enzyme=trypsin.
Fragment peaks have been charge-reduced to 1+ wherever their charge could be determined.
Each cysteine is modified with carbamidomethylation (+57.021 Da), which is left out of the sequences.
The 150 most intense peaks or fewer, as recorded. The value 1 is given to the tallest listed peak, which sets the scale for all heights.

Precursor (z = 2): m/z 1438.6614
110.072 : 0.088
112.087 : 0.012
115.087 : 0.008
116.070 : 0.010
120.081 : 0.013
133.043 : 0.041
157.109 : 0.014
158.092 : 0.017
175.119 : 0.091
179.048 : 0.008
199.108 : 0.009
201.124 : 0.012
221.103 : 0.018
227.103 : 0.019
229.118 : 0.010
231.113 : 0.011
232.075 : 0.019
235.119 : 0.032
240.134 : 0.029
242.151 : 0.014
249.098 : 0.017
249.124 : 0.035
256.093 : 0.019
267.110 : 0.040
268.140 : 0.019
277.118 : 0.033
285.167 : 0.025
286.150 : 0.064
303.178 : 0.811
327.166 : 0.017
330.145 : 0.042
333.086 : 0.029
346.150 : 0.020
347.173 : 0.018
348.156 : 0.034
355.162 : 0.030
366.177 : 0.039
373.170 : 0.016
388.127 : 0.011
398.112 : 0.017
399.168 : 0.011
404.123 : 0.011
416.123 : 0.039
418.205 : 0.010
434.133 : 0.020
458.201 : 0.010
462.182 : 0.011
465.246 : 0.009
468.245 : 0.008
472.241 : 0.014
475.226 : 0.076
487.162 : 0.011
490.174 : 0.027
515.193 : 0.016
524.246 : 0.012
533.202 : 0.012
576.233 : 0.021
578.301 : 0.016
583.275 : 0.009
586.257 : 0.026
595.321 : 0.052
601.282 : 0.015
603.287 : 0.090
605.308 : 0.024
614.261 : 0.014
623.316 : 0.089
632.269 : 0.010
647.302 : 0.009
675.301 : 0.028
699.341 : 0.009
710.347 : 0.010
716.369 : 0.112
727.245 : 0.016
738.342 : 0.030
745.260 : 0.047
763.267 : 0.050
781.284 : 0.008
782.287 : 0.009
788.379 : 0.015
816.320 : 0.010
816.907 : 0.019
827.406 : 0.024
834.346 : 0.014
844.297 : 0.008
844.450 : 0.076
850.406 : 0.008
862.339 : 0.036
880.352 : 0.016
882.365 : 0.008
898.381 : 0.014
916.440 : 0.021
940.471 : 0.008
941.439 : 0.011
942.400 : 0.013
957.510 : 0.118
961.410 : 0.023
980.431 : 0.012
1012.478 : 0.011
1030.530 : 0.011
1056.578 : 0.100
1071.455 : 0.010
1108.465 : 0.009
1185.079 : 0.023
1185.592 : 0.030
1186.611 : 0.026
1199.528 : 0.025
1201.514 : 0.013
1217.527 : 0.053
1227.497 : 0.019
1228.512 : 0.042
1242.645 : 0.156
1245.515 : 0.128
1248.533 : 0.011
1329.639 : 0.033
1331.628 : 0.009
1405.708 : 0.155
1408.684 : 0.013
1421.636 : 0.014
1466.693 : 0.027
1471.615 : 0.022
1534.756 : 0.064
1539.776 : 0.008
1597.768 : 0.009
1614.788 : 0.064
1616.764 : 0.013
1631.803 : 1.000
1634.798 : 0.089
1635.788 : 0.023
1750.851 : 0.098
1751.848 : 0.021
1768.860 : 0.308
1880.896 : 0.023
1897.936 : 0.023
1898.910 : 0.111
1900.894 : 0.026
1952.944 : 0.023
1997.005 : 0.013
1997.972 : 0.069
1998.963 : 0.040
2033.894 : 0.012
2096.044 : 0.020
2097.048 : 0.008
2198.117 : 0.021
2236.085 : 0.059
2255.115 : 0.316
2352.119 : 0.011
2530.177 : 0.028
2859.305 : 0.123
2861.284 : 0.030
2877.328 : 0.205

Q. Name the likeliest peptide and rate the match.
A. EFACN(+0.98)GTVVEHPEYGEVLQLQGDQR
How sure: good

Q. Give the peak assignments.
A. y1 175.12, y2 303.18, y3 418.21, y4 475.23, y5 603.29, y6 716.37, y8 957.51, y9 1056.58, y11 1242.65, y12 1405.71, y13 1534.76, y14 1631.80, y15 1768.86, y18 2096.04, y21^2+ 1185.08, b2 277.12, b3 348.16, b7 781.28, b8 880.35, b10 1108.47, b11 1245.52, b13 1471.62, y1-18 157.11, y1-17 158.09, y2-18 285.17, y2-17 286.15, y4-17 458.20, y5-17 586.26, y6-17 699.34, y7-17 827.41, y14-17 1614.79, y15-18 1750.85, y20-18 2236.09, y21-17 2352.12, b3-18 330.15, b4-18 490.17, b7-18 763.27, b8-18 862.34, b9-18 961.41, a2 249.12, a11 1217.53, internal PE-28 199.11, internal TV 201.12, internal PE 227.10, internal VE 229.12, internal AC 232.08, internal HP 235.12, internal LQ 242.15, internal EH-18 249.10, internal EH 267.11, internal CN(+0.98)G 333.09, internal VEH 366.18, internal N(+0.98)GTV 373.17, internal ACN(+0.98)G 404.12, internal CN(+0.98)GT 434.13, internal VVEH 465.25, internal PEYGE 576.23, internal PEYGEV 675.30, Imm-H 110.07, Imm-R-17 112.09, Imm-F 120.08, Imm-C(cam) 133.04, y15-18 iso1 1751.85, y18 iso1 2097.05

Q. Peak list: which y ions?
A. y1, y2, y3, y4, y5, y6, y8, y9, y11, y12, y13, y14, y15, y18 and y21.

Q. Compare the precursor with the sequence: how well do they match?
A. The error is 0.0 ppm, given a calculated m/z of 1438.6614.